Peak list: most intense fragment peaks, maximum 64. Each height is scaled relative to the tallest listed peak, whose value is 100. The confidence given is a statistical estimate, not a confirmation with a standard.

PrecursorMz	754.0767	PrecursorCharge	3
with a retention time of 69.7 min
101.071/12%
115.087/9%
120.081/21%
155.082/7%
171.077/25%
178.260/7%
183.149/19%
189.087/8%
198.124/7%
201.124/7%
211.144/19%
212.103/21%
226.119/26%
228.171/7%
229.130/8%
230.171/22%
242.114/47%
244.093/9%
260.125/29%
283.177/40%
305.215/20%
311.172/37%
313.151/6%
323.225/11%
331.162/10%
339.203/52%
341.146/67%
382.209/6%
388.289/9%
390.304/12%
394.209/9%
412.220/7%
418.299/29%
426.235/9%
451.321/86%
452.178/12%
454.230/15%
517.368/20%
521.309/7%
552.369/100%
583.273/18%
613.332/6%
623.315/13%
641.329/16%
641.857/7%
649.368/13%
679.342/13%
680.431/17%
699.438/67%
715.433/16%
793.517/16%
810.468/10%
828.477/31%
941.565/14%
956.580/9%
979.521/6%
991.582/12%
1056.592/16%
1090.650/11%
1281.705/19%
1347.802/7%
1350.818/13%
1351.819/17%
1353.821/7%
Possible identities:
  TSAAPGGVPLQPQDLEFTK[+304.2071]: high
Modifications: a TMTpro tag on K19 | Chemical formula: C95[13C]7H163N23[15N]2O32 | Calculated mass: 2259.2072 Da | Mass error: +0.5 ppm | Precursor neutral mass: 2259.208 Da | Stretches of unproven order: T1-S2, P5-V8, P9-Q11, P12-Q13
Peak assignments: 101.071: imm(Q) | 120.081: imm(F) | 155.082: int. PG | 171.077: b2-H2O | 183.149: int. PL-CO | 189.087: b2 | 198.124: int. QP-CO | 211.144: int. PL | 212.103: int. PGG | 226.119: int. QP | 242.114: b3-H2O | 244.093: int. QD | 260.125: b3 | 305.215: tag ion | 311.172: int. PGGV | 313.151: b4-H2O | 331.162: b4 | 339.203: int. PLQ | 341.146: int. PQD | 451.321: y1 | 454.230: int. PQDL | 521.309: int. PGGVPL | 552.369: y2 | 583.273: int. PQDLE | 613.332: a8 | 623.315: b8-H2O | 641.329: b8 | 679.342: int. PLQPQD | 699.438: y3 | 810.468: y4-H2O | 828.477: y4 | 941.565: y5 | 979.521: b11 | 1056.592: y6 | 1281.705: y8

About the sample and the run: Sampled organism(s): Mus musculus. Experimental condition: material: heart. Digestion was done with trypsin. Data were collected with HCD fragmentation on Orbitrap Fusion Lumos.